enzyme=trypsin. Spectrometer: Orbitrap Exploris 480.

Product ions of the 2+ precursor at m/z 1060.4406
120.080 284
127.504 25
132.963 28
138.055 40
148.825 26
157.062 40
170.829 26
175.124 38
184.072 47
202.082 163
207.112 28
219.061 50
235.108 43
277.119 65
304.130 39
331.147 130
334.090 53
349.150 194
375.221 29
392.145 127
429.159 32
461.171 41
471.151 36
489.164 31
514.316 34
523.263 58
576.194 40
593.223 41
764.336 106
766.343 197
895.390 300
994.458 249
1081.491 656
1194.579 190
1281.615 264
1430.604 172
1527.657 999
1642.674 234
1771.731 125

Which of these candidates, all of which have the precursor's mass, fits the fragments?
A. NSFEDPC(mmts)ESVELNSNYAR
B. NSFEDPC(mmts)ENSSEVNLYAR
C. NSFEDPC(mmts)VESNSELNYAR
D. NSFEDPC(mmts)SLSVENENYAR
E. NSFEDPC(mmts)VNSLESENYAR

NSFEDPC(mmts)SLSVENENYAR (D). Matched fragment ions of the b and y series: 10 for A, 9 for B, 10 for C, 15 for D and 10 for E.

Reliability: 99%
Peak identities:
imm. F 120.080
b2-18 184.072
b2 202.082
int(SF-28) 207.112
int(SF) 235.108
int(FE) 277.119
int(PC(mmts)S) 334.090
b3 349.150
int(FED) 392.145
b4-17 461.171
y4 523.263
b5-17 576.194
b5 593.223
y13^2 764.336
y6 766.343
y7 895.390
y8 994.458
y9 1081.491
y10 1194.579
y11 1281.615
y12 1430.604
y13 1527.657
y14 1642.674
y15 1771.731